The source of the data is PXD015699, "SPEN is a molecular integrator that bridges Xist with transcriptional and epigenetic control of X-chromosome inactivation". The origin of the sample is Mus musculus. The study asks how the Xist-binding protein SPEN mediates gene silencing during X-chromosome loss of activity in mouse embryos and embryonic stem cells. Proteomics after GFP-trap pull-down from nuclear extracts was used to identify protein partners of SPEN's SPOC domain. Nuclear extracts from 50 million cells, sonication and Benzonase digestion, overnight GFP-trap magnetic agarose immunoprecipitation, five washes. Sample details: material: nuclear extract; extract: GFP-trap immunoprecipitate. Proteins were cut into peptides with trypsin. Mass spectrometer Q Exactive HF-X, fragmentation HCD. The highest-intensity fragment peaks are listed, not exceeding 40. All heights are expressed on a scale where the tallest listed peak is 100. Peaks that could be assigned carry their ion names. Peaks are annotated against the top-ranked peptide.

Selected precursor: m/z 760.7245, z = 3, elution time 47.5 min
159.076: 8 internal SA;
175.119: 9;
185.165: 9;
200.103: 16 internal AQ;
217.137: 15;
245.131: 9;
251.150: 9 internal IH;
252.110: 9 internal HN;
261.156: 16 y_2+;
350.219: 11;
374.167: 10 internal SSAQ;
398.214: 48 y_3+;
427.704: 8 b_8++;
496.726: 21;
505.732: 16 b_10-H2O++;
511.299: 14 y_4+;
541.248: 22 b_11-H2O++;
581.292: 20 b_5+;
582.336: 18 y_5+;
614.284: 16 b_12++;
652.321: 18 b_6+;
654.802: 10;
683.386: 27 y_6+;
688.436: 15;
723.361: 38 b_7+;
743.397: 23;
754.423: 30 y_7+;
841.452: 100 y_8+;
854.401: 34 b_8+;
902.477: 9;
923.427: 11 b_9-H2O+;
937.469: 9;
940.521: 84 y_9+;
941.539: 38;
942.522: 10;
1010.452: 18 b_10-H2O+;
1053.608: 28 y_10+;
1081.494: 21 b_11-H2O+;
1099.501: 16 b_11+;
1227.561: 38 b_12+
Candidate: ALQHMAAMSSAQIVSATAIHNK
Match confidence: near certain, 99%
Chemical formula: C96H162N30O30S2
Share of listed intensity explained: 79%
Cleavages seen: 14 of 21
Organism: Mus musculus
Residues the ladder does not order: A1-M5, S9-A11, N21-K22